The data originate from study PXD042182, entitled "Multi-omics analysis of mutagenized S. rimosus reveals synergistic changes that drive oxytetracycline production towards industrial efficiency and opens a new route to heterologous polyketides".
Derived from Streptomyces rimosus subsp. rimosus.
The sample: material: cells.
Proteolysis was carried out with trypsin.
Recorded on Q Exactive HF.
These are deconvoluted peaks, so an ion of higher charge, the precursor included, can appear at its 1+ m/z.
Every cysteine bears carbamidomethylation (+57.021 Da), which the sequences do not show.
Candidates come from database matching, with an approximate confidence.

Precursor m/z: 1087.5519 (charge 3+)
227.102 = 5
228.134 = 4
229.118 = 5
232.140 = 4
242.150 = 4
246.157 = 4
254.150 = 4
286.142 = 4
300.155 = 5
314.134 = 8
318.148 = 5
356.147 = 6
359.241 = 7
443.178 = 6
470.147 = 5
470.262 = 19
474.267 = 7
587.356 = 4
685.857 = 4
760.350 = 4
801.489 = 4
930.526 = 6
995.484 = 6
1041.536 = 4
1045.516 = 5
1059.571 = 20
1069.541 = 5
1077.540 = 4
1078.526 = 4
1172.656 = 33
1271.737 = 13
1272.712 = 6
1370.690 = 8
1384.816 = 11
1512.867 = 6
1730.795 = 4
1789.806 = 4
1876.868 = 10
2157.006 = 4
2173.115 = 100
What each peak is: int PE 227.102 | int DL 229.118 | int QL 242.150 | y2 246.157 | a3 286.142 | int ADL 300.155 | b3 314.134 | int PEE 356.147 | y3 359.241 | b4 443.178 | y4 474.267 | y5 587.356 | b14++ 760.350 | y7 801.489 | y8 930.526 | b19++ 995.484 | y9 1059.571 | y10 1172.656 | y11 1271.737 | y12 1384.816 | y13 1512.867 | b17-H2O 1730.795 | b18 1876.868
Possible sequences:
  SPEEPWSQAHADLAASAQLVLEETLLDLAR (confidence 90%)
Modifications: none | Elemental formula: C143H226N38O49 | Intensity explained: 49% | Bonds covered: 14 of 29 | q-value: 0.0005 | From protein: Decarbamoylnovobiocin carbamoyltransferase (novN, A0ABY3YVV6) | Position in protein: 242-271 | Taxon: Streptomyces rimosus | Observed mass: 3259.634 Da